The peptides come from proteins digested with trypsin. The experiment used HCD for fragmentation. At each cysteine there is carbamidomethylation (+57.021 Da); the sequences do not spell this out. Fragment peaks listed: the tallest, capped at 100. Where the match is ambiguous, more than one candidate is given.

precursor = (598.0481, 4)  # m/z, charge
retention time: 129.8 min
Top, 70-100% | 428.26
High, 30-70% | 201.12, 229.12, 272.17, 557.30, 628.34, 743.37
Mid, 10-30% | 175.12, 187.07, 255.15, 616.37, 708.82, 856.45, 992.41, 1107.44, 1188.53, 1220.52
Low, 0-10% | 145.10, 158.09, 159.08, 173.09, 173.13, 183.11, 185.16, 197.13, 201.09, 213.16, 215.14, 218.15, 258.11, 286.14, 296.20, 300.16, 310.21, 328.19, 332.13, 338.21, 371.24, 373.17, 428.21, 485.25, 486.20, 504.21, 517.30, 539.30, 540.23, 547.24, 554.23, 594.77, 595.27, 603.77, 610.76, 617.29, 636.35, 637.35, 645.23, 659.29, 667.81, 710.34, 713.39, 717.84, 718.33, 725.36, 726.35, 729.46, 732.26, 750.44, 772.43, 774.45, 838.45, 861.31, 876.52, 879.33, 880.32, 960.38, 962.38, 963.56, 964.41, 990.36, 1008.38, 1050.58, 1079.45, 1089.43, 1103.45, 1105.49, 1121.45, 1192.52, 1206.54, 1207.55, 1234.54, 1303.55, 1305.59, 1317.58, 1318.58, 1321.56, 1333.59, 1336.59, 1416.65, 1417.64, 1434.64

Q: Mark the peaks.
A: 175.12 (y1), 272.17 (y2), 371.24 (y3), 428.26 (y4), 557.30 (y5), 628.34 (y6), 743.37 (y7), 856.45 (y8), 229.12 (b2), 286.14 (b3), 1107.44 (b10), 554.23 (b10^2), 1220.52 (b11), 610.76 (b11^2), 1333.59 (b12), 1434.64 (b13), 158.09 (y1-NH3), 255.15 (y2-NH3), 539.30 (y5-H2O), 725.36 (y7-H2O), 838.45 (y8-H2O), 1089.43 (b10-H2O), 1416.65 (b13-H2O), 708.82 (b13-H2O^2), 201.12 (a2), 1079.45 (a10), 1192.52 (a11), 159.08 (internal-EG-CO), 185.16 (internal-VL-CO), 187.07 (internal-EG), 197.13 (internal-VP), 201.09 (internal-AE), 213.16 (internal-VL), 215.14 (internal-IT), 258.11 (internal-AEG), 300.16 (internal-LDA), 328.19 (internal-VLD), 485.25 (internal-HSFI), 1417.64 (b13-H2O+i)

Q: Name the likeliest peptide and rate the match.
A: VEGGDYDHSFIITVLDAEGVPR 99%
Another precursor seems to contribute: TAAEMIQSSFLVDAIAK/3 at m/z 598.98, with 173.09 (b2), 218.15 (y2), 373.17 (b4), 504.21 (b5), 517.30 (y5), 616.37 (y6), 617.29 (b6), 876.52 (y8), 1050.58 (y10)